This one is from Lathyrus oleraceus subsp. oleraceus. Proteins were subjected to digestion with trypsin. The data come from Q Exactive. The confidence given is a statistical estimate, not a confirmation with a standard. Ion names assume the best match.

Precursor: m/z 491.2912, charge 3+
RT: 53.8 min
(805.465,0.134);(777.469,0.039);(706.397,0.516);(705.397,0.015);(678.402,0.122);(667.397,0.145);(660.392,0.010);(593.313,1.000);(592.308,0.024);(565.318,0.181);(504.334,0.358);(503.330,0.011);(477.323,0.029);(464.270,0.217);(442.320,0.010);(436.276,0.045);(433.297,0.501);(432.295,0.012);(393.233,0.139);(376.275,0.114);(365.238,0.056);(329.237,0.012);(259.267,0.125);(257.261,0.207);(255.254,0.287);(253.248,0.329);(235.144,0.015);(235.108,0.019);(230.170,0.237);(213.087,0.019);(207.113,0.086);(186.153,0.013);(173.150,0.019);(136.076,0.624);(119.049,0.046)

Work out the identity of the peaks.
imm. Y 136.076
int YA-CO 207.113
intact tag 230.170
int YA 235.108
a1 365.238
y1 376.275
b1 393.233
y2 433.297
a2 436.276
b2 464.270
y3 504.334
a3 565.318
b3 593.313
y4 667.397
a4 678.402
b4 706.397
a5 777.469
b5 805.465

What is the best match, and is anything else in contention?
#1 (tmt)-YAELVYAGK(tmt) 0.99